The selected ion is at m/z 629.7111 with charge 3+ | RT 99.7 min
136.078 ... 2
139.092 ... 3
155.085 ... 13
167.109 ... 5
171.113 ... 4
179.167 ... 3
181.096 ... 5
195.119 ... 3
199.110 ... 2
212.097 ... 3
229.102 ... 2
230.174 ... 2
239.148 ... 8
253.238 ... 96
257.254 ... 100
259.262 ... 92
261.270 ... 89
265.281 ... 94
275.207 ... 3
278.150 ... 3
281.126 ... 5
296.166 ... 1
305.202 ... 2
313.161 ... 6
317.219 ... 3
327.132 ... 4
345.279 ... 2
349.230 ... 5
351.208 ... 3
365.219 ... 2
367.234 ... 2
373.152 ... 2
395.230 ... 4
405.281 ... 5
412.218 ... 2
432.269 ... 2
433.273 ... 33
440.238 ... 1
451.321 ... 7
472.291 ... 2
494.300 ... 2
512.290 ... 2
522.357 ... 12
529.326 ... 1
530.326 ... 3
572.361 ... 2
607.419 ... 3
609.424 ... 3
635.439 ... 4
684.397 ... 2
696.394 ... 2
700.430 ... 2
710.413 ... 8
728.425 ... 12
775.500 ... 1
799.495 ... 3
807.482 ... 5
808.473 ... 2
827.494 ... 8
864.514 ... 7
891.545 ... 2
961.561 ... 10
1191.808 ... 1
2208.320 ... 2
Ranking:
* [TMTpro]-QPPTVVPGGDLAK[TMTpro]: 99%
Modified residues: a TMTpro tag on the N-terminus and a TMTpro tag on K13 | Chemical formula: C73[13C]14H145N17[15N]4O24 | Bonds covered: 10 of 12 | Precursor neutral mass: 1886.111 Da | Specificity: one end was not made by the enzyme | Stretches of unproven order: P3-T4, G9-D10
Fragment matches: 433.273 b1; 728.425 b4; 522.357 y2; 961.561 y7; 827.494 b5; 710.413 b4-H2O; 864.514 y6; 451.321 y1; 405.281 a1; 807.482 y5; 635.439 y3; 799.495 a5; 530.326 b2; 700.430 a4

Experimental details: The sample analysed here came from Cricetulus griseus. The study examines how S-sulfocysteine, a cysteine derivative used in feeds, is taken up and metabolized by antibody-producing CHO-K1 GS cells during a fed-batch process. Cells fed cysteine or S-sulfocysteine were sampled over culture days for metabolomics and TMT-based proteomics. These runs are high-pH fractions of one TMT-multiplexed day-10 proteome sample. Conditions of this sample: run type: fraction series; strain: CHO-K1 GS; material: cells; extract: tryptic peptides, high pH reversed-phase fraction; fraction: fraction 3. Proteins were proteolysed with trypsin. Mass spectrometer used: timsTOF Pro.